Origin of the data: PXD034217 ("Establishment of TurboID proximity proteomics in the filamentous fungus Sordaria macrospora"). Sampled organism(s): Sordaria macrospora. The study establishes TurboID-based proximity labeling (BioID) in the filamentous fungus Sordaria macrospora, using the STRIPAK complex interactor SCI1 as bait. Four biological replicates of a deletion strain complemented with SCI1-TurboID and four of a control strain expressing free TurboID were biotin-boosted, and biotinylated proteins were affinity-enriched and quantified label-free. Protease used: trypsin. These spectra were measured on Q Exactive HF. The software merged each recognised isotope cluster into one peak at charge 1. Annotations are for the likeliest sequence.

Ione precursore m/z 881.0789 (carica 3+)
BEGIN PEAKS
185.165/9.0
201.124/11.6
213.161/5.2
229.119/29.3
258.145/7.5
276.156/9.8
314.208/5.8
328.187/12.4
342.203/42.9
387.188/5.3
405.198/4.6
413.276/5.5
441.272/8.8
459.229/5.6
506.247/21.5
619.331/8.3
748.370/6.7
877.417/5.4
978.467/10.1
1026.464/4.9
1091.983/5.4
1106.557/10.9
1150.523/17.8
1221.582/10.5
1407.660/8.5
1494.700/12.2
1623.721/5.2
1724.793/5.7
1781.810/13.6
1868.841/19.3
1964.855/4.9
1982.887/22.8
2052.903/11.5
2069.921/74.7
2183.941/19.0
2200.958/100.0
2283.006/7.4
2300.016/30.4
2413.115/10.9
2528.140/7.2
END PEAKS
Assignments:
y2 +EK	276.16
y3 +E	405.20
y4 +T	506.25
y5 +I	619.33
y6 +E	748.37
y7 +E	877.42
y8 +T	978.47
y9 +K	1106.56
y10 +D	1221.58
y11 +W	1407.66
y12 +S	1494.70
y14 +TE	1724.79
y15 +G	1781.81
y16 +S	1868.84
y17 +N	1982.89
y18 +S	2069.92
y19 +M	2200.96
y20 +V	2300.02
y20++	1150.52
y21 +I	2413.12
y22 +D	2528.14
b2 +ID	229.12
b3 +I	342.20
b4 +V	441.27
y2-H2O	258.15
y3-H2O	387.19
y18-NH3	2052.90
y18-H2O++	1026.46
y19-NH3	2183.94
y19-H2O++	1091.98
y20-NH3	2283.01
a2	201.12
a3	314.21
a4	413.28
IV-CO internal	185.17
IV internal	213.16
DIV internal	328.19
DIVM internal	459.23
Candidate: IDIVMSNSGTESWDKTEEITEEK [very strong, 99%]
Formula: C111H177N27O45S | Precursor error: +1.4 ppm | Intensity explained: 98% | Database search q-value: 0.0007 | From protein: Putative tetrahydroxynaphthalene reductase (teh, A7DWM4) | Residues: 93-115 | Protein's organism: Sordaria macrospora | Measured neutral mass: 2640.215 Da | Stretches of unproven order: T10-E11, E22-K23